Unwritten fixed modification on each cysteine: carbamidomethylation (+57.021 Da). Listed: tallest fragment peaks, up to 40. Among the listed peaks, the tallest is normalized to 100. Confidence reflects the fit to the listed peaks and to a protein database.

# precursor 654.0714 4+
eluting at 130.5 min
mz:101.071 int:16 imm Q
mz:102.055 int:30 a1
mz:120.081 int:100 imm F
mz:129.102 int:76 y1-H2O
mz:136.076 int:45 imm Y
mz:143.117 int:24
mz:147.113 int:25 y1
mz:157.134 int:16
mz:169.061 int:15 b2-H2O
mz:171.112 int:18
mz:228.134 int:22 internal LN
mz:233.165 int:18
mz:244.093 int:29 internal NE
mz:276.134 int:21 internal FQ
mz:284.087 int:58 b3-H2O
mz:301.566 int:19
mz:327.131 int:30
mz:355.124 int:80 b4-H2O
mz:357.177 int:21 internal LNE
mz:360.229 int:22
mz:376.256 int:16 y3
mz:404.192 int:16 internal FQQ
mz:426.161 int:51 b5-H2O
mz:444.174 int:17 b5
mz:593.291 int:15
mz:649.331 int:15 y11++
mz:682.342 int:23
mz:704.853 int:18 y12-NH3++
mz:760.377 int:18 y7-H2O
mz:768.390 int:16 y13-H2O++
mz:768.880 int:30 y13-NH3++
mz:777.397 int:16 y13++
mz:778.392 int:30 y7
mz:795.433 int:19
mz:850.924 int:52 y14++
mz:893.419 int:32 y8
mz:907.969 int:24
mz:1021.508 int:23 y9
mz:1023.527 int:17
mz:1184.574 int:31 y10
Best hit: EGDAALNELFQQIYKDGTDETKK
Certainty: 90%
PTMs: none
Precursor mass error: -1.6 ppm
Share of listed intensity explained: 79%
Backbone bonds with an ion: 10 of 22
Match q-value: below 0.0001
Protein: Suppressor of G2 allele of SKP1 (DPMN_103865, A0A9D4H8V2)
Position in protein: 294-316
Observed mass: 2612.256 Da
Residues whose order the peaks leave open: E1-A5, L6-L9, G17-E20, T21-K22

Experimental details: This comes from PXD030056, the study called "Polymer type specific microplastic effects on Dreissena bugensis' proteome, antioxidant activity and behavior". Organism of origin: Dreissena rostriformis bugensis. The sample: material: digestive gland. Protease used: trypsin. The measurements were made on Q Exactive HF-X.